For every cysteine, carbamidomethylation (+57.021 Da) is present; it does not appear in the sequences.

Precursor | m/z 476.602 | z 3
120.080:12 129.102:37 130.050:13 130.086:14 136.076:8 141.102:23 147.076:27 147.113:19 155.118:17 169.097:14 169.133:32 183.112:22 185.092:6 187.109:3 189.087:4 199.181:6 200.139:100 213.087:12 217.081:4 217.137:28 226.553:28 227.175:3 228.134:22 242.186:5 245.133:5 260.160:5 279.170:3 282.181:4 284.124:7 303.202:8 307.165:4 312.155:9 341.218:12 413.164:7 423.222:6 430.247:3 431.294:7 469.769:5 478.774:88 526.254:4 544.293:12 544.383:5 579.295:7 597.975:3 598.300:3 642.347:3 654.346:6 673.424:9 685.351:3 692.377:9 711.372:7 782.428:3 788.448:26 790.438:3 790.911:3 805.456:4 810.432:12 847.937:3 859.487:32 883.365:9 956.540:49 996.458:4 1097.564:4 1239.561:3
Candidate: NLLMPADELKGVK [99%]
Modified residues: none; Calculated mass: 1426.7854 Da; Protein: Zn-dependent protease (Ferpe_1612, H9UDS8); Measured neutral mass: 1426.784 Da; Order not shown by the fragments: N1-L2, G11-V12
Fragment assignments: 129.102 y(1)-H2O, 130.086 y(1)-NH3, 141.102 internal PA-CO, 147.113 y(1), 169.097 internal PA, 199.181 internal LL-CO, 200.139 a(2), 217.137 internal LM-CO, 227.175 internal LL, 228.134 b(2), 242.186 internal LK, 245.133 internal LM, 284.124 internal PAD, 303.202 y(3), 341.218 b(3), 413.164 internal PADE, 430.247 y(8)++, 431.294 y(4), 469.769 y(9)-H2O++, 478.774 y(9)++, 526.254 internal PADEL, 544.293 y(10)++, 544.383 y(5), 654.346 internal PADELK, 673.424 y(6), 788.448 y(7), 859.487 y(8), 956.540 y(9)

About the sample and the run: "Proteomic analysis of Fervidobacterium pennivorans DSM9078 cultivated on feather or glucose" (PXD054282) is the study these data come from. This sample is of Fervidobacterium pennivorans DSM 9078 origin. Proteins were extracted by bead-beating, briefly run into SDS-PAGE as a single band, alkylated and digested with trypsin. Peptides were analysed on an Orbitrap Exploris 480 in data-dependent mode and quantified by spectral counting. Conditions of this sample: strain: DSM 9078; genome: CP003260. Digest: trypsin. The mass spectrometer was Orbitrap Exploris 480.